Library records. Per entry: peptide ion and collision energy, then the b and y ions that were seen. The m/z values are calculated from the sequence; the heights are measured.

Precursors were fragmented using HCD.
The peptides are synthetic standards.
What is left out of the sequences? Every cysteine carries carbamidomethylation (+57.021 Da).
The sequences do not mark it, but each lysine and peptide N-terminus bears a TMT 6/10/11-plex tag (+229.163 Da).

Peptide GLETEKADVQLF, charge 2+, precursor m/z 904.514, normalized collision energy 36
166.09(20) <y1>
287.19(50) <b1>
400.28(40) <b2>
529.32(80) <b3>
558.84(60) <b6++>
594.36(40) <b7++>
630.37(40) <b4>
651.87(999) <b8++>
701.40(180) <b9++>
759.41(80) <b5>
765.43(440) <b10++>
821.97(90) <b11++>
1049.62(30) <y7>
1116.67(10) <b6>
1178.66(10) <y8>
1279.71(20) <y9>
1302.73(50) <b8>
1401.80(10) <b9>
1408.75(10) <y10>

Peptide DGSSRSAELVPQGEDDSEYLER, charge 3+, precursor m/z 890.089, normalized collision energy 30
175.12(240) <y1>
304.16(30) <y2>
345.20(90) <b1>
366.70(70) <b5++>
410.21(20) <b6++>
417.25(30) <y3>
445.73(20) <b7++>
489.25(20) <b3>
510.25(509) <b8++>
566.79(569) <b9++>
580.31(140) <y4>
616.33(999) <b10++>
664.85(80) <b11++>
670.78(30) <y11++>
709.35(20) <y5>
719.31(390) <y12++>
728.88(140) <b12++>
757.39(50) <b13++>
796.38(370) <y6>
821.92(90) <b14++>
879.43(200) <b15++>
911.41(220) <y7>
936.94(260) <b16++>
980.46(30) <b17++>
1019.50(50) <b8>
1026.44(100) <y8>
1044.98(160) <b18++>
1126.51(40) <b19++>
1132.58(90) <b9>
1155.48(30) <y9>
1162.54(100) <y21++>
1212.50(210) <y10>
1231.65(230) <b10>
1247.57(70) <b21++>
1340.56(40) <y11>
1437.61(440) <y12>
1649.77(20) <y14>

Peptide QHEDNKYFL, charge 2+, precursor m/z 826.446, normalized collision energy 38
358.23(999) <b1>
495.29(360) <b2>
605.83(480) <b6++>
624.33(330) <b3>
647.84(160) <y8++>
687.36(519) <b7++>
739.36(849) <b4>
760.90(300) <b8++>
799.49(190) <y4>
853.40(250) <b5>
913.53(490) <y5>
1028.56(270) <y6>
1157.60(190) <y7>
1294.66(310) <y8>

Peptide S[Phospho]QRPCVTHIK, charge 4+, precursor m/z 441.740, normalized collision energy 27
245.18(90) <y2++>
313.71(110) <y3++>
341.17(380) <b3++>
361.88(20) <y7+++>
364.24(30) <y4++>
376.28(999) <y1>
397.17(140) <b1>
413.91(30) <y8+++>
425.87(210) <b8+++>
456.60(400) <y9+++>
463.56(20) <b9+++>
469.71(40) <b5++>
489.36(589) <y2>
493.79(30) <y6++>
519.24(40) <b6++>
542.31(370) <y7++>
569.77(160) <b7++>
626.42(50) <y3>
638.30(330) <b8++>